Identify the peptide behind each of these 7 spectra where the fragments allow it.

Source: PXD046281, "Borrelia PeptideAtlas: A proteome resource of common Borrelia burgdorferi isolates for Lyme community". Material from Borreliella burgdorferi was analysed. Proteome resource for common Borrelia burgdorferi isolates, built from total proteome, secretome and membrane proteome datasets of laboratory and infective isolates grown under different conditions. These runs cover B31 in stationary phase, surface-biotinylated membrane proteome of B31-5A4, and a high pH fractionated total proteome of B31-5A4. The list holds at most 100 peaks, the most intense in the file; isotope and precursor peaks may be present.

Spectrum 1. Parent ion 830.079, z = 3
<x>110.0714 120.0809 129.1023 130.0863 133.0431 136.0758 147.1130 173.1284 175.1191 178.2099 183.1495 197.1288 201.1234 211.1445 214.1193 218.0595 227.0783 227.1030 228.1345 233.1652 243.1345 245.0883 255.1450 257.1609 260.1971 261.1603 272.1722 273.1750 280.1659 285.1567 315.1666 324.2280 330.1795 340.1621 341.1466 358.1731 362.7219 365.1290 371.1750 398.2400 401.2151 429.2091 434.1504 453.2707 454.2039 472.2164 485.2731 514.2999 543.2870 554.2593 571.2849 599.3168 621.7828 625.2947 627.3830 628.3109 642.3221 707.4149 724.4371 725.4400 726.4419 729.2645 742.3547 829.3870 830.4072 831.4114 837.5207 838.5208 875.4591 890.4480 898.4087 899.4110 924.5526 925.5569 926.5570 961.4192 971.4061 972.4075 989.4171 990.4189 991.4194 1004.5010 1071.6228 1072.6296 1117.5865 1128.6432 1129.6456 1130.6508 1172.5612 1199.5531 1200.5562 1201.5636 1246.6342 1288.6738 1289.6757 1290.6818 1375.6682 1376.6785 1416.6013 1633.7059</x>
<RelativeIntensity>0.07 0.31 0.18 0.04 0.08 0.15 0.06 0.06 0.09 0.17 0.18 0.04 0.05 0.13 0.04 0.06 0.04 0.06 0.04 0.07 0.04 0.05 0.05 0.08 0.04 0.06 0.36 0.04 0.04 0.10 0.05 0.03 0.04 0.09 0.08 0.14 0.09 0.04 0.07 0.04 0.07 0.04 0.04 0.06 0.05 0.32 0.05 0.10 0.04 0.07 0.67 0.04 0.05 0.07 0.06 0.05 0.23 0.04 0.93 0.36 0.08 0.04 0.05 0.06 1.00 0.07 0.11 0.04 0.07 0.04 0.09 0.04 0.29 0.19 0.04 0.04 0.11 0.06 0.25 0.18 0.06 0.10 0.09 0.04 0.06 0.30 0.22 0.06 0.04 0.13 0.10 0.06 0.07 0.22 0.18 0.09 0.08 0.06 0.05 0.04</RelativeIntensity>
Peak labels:
175.1191: y1
272.1722: y2
401.2151: y3
514.2999: y4
627.3830: y5
724.4371: y6
362.7219: y6++
837.5207: y7
924.5526: y8
1071.6228: y9
1128.6432: y10
1288.6738: y11
261.1603: b2
628.3109: b5
742.3547: b6
989.4171: b8
1199.5531: b10
1416.6013: b12
255.1450: y2-NH3
707.4149: y6-NH3
971.4061: b8-H2O
233.1652: a2
961.4192: a8
173.1284: int SL-CO
183.1495: int PL-CO
201.1234: int SL
211.1445: int PL
218.0595: int C[Carbamidomethyl]G
227.1030: int EP
243.1345: int IE
324.2280: int LPL
365.1290: int C[Carbamidomethyl]GF
371.1750: int C[Carbamidomethyl]PL
453.2707: int PLIE
110.0714: imm H
120.0809: imm F
133.0431: imm C(cam)
273.1750: y2 13C
725.4400: y6 13C
726.4419: y6 13C2
838.5208: y7 13C
925.5569: y8 13C
926.5570: y8 13C2
972.4075: b8-H2O 13C
990.4189: b8 13C
991.4194: b8 13C2
1072.6296: y9 13C
1129.6456: y10 13C
1130.6508: y10 13C2
1200.5562: b10 13C
1201.5636: b10 13C2
1289.6757: y11 13C
1290.6818: y11 13C2
Rank 1: LFTEHNSC[Carbamidomethyl]PLC[Carbamidomethyl]GFSLPLIEPR as its M+1 isotope
Reliability: firm
Calculated mass: 2486.2086 Da | Backbone bonds with an ion: 15 of 20 | Observed mass: 2487.215 Da (M+1 peak) | Residues the ladder does not order: L1-F2, T3-H5, S7-C8, P9-L10

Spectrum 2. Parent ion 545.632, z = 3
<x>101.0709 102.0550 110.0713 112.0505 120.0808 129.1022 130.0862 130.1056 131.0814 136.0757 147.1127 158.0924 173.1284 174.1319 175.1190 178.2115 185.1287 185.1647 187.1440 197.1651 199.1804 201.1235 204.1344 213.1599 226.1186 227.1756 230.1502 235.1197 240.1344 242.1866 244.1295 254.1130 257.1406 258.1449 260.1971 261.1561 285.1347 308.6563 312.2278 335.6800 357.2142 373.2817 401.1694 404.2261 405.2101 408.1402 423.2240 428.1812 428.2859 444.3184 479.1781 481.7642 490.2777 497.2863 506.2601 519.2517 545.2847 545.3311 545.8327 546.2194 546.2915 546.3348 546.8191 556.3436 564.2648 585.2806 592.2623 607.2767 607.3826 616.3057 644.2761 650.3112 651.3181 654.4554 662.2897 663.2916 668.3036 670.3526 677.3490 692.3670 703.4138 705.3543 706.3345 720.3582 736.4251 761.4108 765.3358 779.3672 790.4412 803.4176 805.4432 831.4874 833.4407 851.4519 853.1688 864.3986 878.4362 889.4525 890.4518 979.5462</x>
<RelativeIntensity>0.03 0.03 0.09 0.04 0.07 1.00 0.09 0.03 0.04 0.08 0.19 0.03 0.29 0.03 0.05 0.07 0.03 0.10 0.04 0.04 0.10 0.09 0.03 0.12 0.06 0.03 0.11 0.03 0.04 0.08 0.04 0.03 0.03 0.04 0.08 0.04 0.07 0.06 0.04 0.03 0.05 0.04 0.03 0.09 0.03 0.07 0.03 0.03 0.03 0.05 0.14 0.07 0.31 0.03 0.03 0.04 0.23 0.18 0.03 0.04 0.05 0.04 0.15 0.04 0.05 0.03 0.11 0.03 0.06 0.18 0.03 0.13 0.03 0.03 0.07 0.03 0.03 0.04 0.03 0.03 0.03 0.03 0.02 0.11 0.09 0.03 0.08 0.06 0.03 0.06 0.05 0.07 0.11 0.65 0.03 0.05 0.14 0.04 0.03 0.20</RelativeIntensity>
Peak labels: none made
Rank 1: no peptide assigned
Observed mass: 1633.874 Da

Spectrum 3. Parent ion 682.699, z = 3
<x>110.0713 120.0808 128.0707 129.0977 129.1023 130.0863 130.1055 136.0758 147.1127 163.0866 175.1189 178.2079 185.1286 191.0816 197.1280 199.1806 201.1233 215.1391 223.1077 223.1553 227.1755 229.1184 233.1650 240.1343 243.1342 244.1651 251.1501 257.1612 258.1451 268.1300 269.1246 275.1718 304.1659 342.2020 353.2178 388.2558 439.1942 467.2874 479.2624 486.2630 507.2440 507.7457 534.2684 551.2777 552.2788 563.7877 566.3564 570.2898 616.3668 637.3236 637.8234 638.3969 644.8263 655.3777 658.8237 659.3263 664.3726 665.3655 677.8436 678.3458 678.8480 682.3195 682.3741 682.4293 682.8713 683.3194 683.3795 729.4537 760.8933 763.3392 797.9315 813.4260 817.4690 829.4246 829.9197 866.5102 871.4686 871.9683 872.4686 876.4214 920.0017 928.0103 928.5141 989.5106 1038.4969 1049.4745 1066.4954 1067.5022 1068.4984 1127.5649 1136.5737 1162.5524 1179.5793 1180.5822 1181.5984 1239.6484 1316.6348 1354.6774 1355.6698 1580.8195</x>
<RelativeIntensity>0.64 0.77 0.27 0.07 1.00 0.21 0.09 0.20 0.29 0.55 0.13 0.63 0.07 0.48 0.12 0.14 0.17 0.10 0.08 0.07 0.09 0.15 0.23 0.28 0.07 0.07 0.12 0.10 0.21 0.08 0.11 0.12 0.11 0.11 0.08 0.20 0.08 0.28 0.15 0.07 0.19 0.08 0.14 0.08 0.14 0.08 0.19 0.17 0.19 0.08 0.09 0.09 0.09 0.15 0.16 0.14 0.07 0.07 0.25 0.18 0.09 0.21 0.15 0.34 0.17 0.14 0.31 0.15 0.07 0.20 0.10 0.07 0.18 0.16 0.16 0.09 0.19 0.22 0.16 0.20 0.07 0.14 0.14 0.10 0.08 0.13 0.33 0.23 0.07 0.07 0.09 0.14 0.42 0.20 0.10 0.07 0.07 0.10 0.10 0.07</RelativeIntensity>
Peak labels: none made
Rank 1: unassigned
Observed mass: 2045.075 Da

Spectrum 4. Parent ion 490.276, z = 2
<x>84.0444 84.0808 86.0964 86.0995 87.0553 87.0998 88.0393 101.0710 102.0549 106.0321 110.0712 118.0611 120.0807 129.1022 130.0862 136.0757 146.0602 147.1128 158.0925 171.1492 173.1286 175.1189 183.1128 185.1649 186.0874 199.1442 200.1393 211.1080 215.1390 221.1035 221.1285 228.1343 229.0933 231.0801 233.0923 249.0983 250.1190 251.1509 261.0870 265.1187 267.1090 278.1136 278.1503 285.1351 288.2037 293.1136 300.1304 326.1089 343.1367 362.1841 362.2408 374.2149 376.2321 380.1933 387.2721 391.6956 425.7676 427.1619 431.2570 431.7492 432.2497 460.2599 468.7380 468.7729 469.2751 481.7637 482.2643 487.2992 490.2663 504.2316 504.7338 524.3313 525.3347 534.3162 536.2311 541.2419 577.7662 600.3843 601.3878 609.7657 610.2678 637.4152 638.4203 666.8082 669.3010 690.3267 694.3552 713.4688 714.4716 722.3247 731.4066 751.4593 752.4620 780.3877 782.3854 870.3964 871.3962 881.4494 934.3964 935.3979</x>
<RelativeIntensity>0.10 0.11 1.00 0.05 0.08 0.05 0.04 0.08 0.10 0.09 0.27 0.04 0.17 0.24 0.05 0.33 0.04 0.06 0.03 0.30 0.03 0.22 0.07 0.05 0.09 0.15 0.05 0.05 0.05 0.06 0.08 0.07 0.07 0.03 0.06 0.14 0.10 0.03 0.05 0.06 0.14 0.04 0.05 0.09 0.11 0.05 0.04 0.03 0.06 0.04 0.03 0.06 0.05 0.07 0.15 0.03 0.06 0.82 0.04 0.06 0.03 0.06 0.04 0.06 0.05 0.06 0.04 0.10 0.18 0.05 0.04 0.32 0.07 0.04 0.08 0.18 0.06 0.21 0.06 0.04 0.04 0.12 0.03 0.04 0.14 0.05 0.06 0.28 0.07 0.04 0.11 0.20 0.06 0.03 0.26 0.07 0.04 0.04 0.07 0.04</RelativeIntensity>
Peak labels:
175.1189: y1
288.2037: y2
387.2721: y3
524.3313: y4
637.4152: y5
751.4593: y6
376.2321: y6++
158.0925: y1-NH3
431.7492: y7-NH3++
84.0444: imm Q-NH3
86.0964: imm L/I
87.0553: imm N
101.0710: imm Q
110.0712: imm H
87.0998: imm L/I 13C
432.2497: y7-NH3++ 13C
525.3347: y4 13C
638.4203: y5 13C
752.4620: y6 13C
Rank 1: [Acetyl]-GQNLHVLR as its M+1 isotope
Reliability: tentative
Close rivals: [Acetyl]-GQ[Deamidated]NLHVLR, tentative
Deamidation and a 13C precursor both add about 1 Da.
Observed mass: 978.537 Da (M+1 peak)

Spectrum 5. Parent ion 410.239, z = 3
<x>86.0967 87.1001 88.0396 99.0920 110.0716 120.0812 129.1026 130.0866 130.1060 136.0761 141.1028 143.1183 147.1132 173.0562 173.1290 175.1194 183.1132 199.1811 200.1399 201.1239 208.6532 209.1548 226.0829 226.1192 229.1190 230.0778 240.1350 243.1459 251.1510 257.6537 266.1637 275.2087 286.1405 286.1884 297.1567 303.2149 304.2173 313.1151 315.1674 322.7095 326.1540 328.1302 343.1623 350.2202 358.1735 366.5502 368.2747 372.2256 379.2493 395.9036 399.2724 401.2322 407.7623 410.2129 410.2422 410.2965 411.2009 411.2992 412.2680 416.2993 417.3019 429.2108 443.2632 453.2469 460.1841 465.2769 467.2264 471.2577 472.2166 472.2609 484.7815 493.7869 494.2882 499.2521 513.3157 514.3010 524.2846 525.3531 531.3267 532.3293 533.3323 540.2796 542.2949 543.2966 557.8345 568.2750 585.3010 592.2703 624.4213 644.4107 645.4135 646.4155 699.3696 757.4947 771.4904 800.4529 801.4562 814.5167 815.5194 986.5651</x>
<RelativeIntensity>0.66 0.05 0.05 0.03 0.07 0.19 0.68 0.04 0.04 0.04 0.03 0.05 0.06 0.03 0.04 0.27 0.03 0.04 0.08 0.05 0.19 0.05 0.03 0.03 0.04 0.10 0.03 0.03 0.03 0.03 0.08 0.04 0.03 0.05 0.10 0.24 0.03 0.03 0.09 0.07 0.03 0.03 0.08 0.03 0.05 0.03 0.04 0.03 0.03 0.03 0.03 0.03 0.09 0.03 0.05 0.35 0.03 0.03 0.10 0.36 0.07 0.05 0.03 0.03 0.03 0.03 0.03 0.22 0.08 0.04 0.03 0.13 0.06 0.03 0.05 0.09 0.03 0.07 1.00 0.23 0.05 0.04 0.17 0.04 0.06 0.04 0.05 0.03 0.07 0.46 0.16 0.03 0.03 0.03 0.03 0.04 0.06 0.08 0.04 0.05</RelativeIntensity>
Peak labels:
175.1194: y1
303.2149: y2
416.2993: y3
208.6532: y3++
531.3267: y4
266.1637: y4++
644.4107: y5
322.7095: y5++
757.4947: y6
379.2493: y6++
814.5167: y7
407.7623: y7++
465.2769: y8++
986.5651: y9
493.7869: y9++
557.8345: y10++
372.2256: y10+++
286.1884: y2-NH3
399.2724: y3-NH3
200.1399: y3-NH3++
513.3157: y4-H2O
514.3010: y4-NH3
257.6537: y4-NH3++
484.7815: y9-H2O++
173.0562: int GD
201.1239: int ID-CO
229.1190: int ID
230.0778: int GDG
286.1405: int DGL
343.1623: int GDGL
358.1735: int KGDG
86.0967: imm L/I
88.0396: imm D
87.1001: imm L/I 13C
209.1548: y3++ 13C
304.2173: y2 13C
417.3019: y3 13C
494.2882: y9++ 13C
532.3293: y4 13C
533.3323: y4 13C2
645.4135: y5 13C
646.4155: y5 13C2
815.5194: y7 13C
Rank 1: [Acetyl]-AKGDGLIDIKR as its M+1 isotope
Reliability: firm
Calculated mass: 1226.6983 Da | Backbone bonds with an ion: 10 of 10 | Observed mass: 1227.695 Da (M+1 peak) | Residues the ladder does not order: none

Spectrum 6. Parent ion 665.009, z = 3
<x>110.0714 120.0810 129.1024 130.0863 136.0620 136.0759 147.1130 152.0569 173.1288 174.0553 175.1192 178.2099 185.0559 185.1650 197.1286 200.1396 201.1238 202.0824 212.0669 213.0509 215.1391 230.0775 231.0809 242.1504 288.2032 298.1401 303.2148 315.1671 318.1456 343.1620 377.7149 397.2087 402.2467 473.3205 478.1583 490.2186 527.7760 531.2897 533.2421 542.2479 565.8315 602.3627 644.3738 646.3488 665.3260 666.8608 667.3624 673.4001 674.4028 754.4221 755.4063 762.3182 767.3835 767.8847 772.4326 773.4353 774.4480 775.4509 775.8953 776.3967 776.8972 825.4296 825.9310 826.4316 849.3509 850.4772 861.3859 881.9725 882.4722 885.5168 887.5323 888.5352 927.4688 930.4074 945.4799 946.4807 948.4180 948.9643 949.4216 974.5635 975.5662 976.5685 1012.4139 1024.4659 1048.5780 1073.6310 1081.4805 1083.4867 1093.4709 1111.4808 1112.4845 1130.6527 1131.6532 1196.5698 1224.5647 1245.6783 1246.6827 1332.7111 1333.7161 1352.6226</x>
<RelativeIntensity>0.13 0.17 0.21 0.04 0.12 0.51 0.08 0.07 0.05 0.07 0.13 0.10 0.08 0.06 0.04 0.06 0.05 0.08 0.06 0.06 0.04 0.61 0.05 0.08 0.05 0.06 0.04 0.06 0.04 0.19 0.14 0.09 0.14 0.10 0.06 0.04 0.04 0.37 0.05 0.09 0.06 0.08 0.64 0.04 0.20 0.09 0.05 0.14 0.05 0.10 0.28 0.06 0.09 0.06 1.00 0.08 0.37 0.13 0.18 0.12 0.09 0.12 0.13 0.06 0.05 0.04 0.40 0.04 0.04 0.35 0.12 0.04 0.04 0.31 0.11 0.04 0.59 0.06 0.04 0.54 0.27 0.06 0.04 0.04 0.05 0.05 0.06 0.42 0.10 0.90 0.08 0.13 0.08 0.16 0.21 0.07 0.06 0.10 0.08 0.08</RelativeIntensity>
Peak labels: none made
Rank 1: no reliable match
Observed mass: 1992.005 Da

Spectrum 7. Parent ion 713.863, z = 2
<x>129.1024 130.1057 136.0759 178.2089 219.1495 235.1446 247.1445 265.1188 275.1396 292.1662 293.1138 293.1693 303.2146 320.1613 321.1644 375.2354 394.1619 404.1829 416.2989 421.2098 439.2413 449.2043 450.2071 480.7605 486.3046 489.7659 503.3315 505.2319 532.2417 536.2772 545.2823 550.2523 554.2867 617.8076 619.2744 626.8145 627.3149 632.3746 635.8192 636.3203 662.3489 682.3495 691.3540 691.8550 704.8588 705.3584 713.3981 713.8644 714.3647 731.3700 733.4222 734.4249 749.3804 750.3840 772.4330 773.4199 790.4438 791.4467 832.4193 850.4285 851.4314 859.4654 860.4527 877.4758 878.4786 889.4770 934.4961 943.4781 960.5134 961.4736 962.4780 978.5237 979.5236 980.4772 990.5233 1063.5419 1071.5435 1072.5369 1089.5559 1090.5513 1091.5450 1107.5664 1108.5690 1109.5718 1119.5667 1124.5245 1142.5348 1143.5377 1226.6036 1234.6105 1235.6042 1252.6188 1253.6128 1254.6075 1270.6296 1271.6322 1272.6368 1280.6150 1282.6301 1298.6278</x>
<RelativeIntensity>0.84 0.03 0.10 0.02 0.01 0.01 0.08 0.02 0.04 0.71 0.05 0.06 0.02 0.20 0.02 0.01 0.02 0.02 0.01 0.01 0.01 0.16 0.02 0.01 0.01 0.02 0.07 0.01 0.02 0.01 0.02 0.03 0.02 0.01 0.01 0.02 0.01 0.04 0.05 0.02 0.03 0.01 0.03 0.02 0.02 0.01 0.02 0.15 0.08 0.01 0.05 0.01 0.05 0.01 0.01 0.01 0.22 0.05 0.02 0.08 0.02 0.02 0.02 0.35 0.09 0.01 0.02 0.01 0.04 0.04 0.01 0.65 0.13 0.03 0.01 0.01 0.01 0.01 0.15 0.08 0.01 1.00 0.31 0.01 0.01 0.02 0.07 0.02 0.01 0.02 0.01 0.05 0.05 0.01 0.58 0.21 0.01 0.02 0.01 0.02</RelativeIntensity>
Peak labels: none made
Rank 1: unassigned
Observed mass: 1425.711 Da